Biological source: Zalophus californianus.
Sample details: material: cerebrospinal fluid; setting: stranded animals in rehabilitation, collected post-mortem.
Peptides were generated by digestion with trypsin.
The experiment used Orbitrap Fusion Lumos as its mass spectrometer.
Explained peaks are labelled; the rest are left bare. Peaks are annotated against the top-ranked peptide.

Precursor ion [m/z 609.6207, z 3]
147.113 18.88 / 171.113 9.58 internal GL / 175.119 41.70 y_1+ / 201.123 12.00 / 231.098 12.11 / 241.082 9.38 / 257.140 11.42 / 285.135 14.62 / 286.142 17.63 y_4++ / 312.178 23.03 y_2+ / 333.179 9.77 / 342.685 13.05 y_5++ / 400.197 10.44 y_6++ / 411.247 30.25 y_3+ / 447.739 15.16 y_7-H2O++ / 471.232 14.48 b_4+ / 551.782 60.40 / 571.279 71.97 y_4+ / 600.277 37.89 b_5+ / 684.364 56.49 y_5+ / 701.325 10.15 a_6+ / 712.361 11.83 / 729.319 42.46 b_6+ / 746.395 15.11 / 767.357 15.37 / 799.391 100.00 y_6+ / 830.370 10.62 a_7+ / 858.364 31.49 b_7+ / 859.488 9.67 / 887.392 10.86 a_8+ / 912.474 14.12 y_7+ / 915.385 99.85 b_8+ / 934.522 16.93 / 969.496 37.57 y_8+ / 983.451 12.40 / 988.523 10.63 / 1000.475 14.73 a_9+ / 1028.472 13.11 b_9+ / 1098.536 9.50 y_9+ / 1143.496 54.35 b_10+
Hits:
* ARDQEEEGLDLC[+57.0215]VHR | high, 99%
Precursor error: +1.4 ppm
Explained intensity: 77%
Backbone bonds with an ion: 11 of 14
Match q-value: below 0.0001
From protein: Galectin-3-binding protein (LOC113939239, A0A6J2FLH2)
Protein's organism: Zalophus californianus
Measured neutral mass: 1825.840 Da
Order not fixed by the main ion series: A1-Q4